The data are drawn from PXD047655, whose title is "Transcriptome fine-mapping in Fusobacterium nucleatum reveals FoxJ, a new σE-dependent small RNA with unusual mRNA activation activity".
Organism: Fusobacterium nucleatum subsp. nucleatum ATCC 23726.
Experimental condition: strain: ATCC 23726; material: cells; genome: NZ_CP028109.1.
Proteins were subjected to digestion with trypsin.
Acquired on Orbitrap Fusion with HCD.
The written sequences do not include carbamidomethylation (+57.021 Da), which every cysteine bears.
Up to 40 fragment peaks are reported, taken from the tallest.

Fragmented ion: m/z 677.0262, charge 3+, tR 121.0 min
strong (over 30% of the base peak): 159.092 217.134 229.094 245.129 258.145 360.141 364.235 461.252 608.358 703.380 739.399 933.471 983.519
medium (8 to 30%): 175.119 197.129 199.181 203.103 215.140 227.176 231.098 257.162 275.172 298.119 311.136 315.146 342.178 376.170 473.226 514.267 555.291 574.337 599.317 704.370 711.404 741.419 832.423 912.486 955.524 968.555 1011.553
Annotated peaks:
y2 +QK 275.172
y3 +W 461.252
y4 +I 574.337
y5 +E 703.380
y6 +E 832.423
y7 +T 933.471
b2 +LL 227.176
b3 +H 364.235
b5 +PF 608.358
b6 +M 739.399
b8 +PF 983.519
y2-H2O 257.162
y2-NH3 258.145
a2 199.181
a6 711.404
a8 955.524
internal IT-H2O 197.129
internal TE-CO 203.103
internal IT 215.140
internal PF-CO 217.134
internal TE 231.098
internal PF 245.129
internal WQ 315.146
internal TEE 360.141
internal PFM 376.170
internal PFMP 473.226
Imm-W 159.092
Possible sequences:
* LLHPFMPFITEEIWQK, probability 99%
PTMs: none
Chemical formula: C99H145N21O23S
Theoretical neutral mass: 2028.0543 Da
Share of listed intensity explained: 78%
Protein: Valine--tRNA ligase (valS, Q8RHK3)
Residues: 690-705
Observed mass: 2028.057 Da